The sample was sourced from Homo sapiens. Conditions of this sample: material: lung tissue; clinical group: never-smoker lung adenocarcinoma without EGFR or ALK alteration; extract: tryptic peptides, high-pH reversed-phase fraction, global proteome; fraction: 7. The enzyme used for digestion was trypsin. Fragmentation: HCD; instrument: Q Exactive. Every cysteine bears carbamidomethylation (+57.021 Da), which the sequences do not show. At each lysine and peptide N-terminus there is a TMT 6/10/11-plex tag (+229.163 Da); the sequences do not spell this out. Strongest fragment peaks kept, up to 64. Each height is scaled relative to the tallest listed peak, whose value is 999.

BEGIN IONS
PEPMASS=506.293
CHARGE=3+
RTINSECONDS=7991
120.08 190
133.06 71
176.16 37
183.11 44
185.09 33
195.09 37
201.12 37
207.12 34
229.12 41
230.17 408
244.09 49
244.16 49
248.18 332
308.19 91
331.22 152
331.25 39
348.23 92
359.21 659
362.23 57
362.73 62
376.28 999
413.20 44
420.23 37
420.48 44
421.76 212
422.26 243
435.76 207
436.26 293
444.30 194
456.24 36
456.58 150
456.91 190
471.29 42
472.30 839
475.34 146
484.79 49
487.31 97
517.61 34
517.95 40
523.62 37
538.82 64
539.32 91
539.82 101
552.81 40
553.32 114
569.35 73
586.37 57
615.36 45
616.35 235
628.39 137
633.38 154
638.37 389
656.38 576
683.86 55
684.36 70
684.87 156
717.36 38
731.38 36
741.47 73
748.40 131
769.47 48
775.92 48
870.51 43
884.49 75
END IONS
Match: EIPSLDQEK [very high, 99%]
Modifications: only the fixed ones
Chemical formula: C61[13C]8H115N13[15N]2O22
Explained intensity: 61%
Bond coverage: 7 of 8
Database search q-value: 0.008
Source protein: Latent-transforming growth factor beta-binding protein 1 (LTBP1, Q14766)
Order not shown by the fragments: Q7-E8
Matched peaks: {"y1": 376.28, "y3": 633.38, "y4": 748.40, "b1": 359.21, "b2": 472.30, "b3": 569.35, "b4": 656.38, "b5": 769.47, "b6": 884.49, "y2-H2O": 487.31, "y2-H2O(2+)": 244.16, "y3-H2O": 615.36, "y3-NH3": 616.35, "y3-H2O(2+)": 308.19, "y4-NH3": 731.38, "b4-H2O": 638.37, "a1": 331.22, "a2": 444.30, "a4": 628.39, "a5": 741.47, "internal SL-H2O": 183.11, "internal PS": 185.09, "internal SL": 201.12, "internal LD": 229.12, "internal DQ": 244.09, "internal PSLD": 413.20, "tag ion": 230.17}